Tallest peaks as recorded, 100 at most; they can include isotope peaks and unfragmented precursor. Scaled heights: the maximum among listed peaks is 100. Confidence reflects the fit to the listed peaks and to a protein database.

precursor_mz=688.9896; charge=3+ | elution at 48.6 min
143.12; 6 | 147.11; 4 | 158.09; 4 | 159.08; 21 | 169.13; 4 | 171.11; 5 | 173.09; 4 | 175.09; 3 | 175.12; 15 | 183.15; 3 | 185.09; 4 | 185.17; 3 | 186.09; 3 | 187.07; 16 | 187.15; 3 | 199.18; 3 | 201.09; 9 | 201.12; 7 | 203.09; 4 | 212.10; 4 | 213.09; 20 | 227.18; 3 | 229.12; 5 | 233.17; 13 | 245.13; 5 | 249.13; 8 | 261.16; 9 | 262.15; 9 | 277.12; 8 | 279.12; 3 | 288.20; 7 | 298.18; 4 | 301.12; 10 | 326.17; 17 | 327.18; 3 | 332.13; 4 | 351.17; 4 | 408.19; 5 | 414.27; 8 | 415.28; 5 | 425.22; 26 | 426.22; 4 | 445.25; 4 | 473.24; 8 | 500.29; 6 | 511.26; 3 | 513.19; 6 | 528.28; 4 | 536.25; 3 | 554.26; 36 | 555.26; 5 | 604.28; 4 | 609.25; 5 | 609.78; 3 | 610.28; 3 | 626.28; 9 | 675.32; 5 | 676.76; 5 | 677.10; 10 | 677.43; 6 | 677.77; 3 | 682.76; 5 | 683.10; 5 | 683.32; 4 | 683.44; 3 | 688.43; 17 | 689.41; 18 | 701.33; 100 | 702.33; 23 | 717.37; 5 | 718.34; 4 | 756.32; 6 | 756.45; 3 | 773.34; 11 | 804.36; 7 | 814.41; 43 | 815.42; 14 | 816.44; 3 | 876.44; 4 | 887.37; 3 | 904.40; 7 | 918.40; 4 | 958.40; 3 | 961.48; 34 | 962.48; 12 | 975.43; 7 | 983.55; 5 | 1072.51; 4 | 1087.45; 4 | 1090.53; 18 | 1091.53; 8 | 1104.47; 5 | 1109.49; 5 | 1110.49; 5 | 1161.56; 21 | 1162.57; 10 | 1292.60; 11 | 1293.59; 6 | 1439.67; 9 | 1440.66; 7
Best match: DANPDIFMAEFLFEYSR
Conf.: 0.99
Mods: none
Elemental formula: C95H133N21O29S
Monoisotopic mass: 2063.9299 Da
Precursor error: +8.3 ppm
Matched intensity: 77%
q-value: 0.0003
Protein match: Afamin (AFM, F7B3I5)
Location: 344-360
Organism: Equus caballus
Observed mass: 2063.947 Da
Explained peaks:
mz,ion
701.33,y5
814.41,y6
554.26,y4
961.48,y7
425.22,y3
702.33,y5 13C
159.08,a2
1161.56,y9
213.09,internal PD
1090.53,y8
326.17,internal PDI
187.07,b2
175.12,y1
815.42,y6 13C
233.17,internal IF-CO
962.48,y7 13C
1292.60,y10
773.34,b7
1162.57,y9 13C
301.12,b3
626.28,b6
262.15,y2
201.09,internal AE
261.16,internal IF
1439.67,y11
277.12,internal EF
473.24,internal PDIF
1091.53,y8 13C
249.13,internal EF-CO
201.12,internal DI-CO
975.43,b9
904.40,b8
513.19,b5
1293.59,y10 13C
756.32,b7-NH3
245.13,y2-NH3
1104.47,b10
609.25,b6-NH3
408.19,y3-NH3
555.26,y4 13C
675.32,internal PDIFMA
229.12,internal DI
185.09,internal PD-CO
604.28,internal PDIFM
426.22,y3 13C
173.09,internal AE-CO
332.13,internal MAE
1072.51,y8-H2O
212.10,internal NP
1087.45,b10-NH3
351.17,y5(2+)
683.32,prec-NH3(3+)
158.09,y1-NH3
203.09,internal MA
175.09,internal MA-CO
958.40,b9-NH3
186.09,internal AN
536.25,y4-H2O
887.37,b8-NH3
327.18,internal PDI 13C
279.12,internal FM

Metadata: Derived from Equus caballus. Sample details: material: airway mucus from bronchoalveolar lavage fluid; extract: Alcian Blue precipitated mucus pellet, FASP tryptic digest. Enzyme: trypsin. Precursors were fragmented using HCD; instrument: Q Exactive HF.